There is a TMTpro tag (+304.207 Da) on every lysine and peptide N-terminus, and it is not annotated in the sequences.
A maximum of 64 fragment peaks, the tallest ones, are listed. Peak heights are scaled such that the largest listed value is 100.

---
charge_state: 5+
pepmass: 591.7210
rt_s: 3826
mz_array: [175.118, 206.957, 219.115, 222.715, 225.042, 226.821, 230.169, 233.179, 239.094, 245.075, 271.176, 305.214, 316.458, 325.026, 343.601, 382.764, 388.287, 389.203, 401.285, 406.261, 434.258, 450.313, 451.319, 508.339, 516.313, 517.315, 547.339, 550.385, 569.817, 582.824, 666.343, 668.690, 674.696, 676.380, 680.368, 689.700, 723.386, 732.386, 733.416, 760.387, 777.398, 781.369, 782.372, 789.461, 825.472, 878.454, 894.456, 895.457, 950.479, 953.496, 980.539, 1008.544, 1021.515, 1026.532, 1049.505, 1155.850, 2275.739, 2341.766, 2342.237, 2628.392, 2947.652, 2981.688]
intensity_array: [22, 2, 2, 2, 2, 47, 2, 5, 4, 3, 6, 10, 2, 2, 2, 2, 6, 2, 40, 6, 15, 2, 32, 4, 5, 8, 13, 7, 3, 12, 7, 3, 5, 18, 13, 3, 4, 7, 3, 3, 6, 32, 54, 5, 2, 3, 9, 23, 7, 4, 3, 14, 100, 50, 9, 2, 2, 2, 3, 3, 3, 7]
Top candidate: EIELENKFENM[Oxidation]GAQM[Oxidation]VK, fairly confident
Calculated mass: 2953.5711 Da
Precursor error: -0.8 ppm
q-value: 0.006
Source protein: Chaperonin GroEL (groEL, Q6MRI1)
Organism: Bdellovibrio bacteriovorus
Order taken from the database: E5-A13, Q14-M15
Fragment assignments: 305.214 = tag ion | 406.261 = a1 | 434.258 = b1 | 451.319 = y1 | 547.339 = b2 | 550.385 = y2 | 676.380 = b3 | 760.387 = y14^3+ | 789.461 = b4 | 825.472 = y4 | 953.496 = y11-17^2+ | 1021.515 = b12-17^2+
Probably co-isolated: TMEDILR [z=2] - 175.118 = y1 | 401.285 = y3 | 516.313 = y4 | 666.343 = b3 | 781.369 = b4 | 894.456 = b5

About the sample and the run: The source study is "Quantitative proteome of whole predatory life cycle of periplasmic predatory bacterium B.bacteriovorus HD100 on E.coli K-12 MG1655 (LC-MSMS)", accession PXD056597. Species sampled: Bdellovibrio bacteriovorus HD100. Sample details: strain: HD100 and K-12 MG1655; material: cell pellet; genotype: wild type; medium: Ca/HEPES buffer. Proteolytic enzyme: trypsin. Note that the instrument was Orbitrap Fusion Lumos.